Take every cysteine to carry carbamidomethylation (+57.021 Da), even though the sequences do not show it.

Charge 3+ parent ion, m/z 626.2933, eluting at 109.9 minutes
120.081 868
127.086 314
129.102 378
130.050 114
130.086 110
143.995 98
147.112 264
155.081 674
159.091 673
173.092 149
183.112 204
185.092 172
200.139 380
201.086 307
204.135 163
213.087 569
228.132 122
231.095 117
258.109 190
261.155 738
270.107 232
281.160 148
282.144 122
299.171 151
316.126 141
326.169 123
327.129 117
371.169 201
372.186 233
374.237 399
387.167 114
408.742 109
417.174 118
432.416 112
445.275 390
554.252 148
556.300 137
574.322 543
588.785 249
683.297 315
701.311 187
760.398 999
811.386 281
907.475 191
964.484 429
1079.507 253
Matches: {"QVAEGSEPDGFWEALGGK": 0.99}
Chemical formula: C83H121N21O29
Explained intensity: 81%
Annotated peaks: 120.08 [immonium F] | 129.10 [y1-H2O+] | 130.09 [y1-NH3+] | 147.11 [y1+] | 159.09 [immonium W] | 173.09 [int(AE-CO)] | 185.09 [int(PD-CO)] | 200.14 [a2+] | 201.09 [int(AE)] | 204.14 [y2+] | 213.09 [int(PD)] | 228.13 [b2+] | 258.11 [int(AEG)] | 261.16 [y3+] | 270.11 [int(PDG)] | 281.16 [b3-H2O+] | 282.14 [b3-NH3+] | 299.17 [b3+] | 316.13 [int(WE)] | 372.19 [y7-NH3++] | 374.24 [y4+] | 387.17 [int(WEA)] | 417.17 [int(PDGF)] | 445.28 [y5+] | 554.25 [b6-H2O+] | 556.30 [y6-H2O+] | 574.32 [y6+] | 588.79 [y11++] | 683.30 [b7-H2O+] | 701.31 [b7+] | 760.40 [y7+] | 907.48 [y8+] | 964.48 [y9+] | 1079.51 [y10+]

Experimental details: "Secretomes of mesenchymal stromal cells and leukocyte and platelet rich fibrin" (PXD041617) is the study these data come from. The sample was taken from Homo sapiens. Conditions of this sample: material: L-PRF conditioned medium; extract: conditioned medium, 3 kDa ultrafiltration. The proteins had been digested by trypsin. These are HCD spectra acquired on LTQ Orbitrap Elite.